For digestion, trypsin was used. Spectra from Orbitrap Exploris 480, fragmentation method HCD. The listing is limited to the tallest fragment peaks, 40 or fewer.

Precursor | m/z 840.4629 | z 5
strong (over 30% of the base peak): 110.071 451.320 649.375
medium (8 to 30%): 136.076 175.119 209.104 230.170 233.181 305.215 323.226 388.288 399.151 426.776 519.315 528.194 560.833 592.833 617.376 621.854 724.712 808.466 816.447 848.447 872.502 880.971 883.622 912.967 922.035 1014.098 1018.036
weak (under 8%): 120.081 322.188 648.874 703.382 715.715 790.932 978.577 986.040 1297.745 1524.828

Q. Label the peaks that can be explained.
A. {"y1": 451.32, "y2": 883.62, "y10²⁺": 872.50, "y11²⁺": 922.04, "y12²⁺": 978.58, "y13²⁺": 1014.10, "b2²⁺": 426.78, "b4²⁺": 519.32, "b5²⁺": 592.83, "b6": 1297.75, "b6²⁺": 649.38, "b9²⁺": 790.93, "b10²⁺": 848.45, "b11²⁺": 912.97, "b13²⁺": 1018.04, "b14³⁺": 724.71, "internal-HA": 209.10, "internal-LHA": 322.19, "internal-PGED": 399.15, "internal-PGEDE": 528.19, "imm H": 110.07, "intact tag": 305.22}

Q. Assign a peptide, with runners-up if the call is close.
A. (+304.21)-K(+304.21)DGQM(+15.99)LPGEDEPLHALVTANTMENVK(+304.21)K(+304.21) [99%]

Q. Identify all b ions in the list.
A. b2, b4, b5, b6, b9, b10, b11, b13 and b14.

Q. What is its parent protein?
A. Splicing factor 1 (SF1, Q15637), residues 191 to 217.

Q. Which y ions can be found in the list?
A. y1, y2, y10, y11, y12 and y13.

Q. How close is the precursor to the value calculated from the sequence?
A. Using the theoretical m/z of 840.4657, one obtains an error of -3.3 ppm.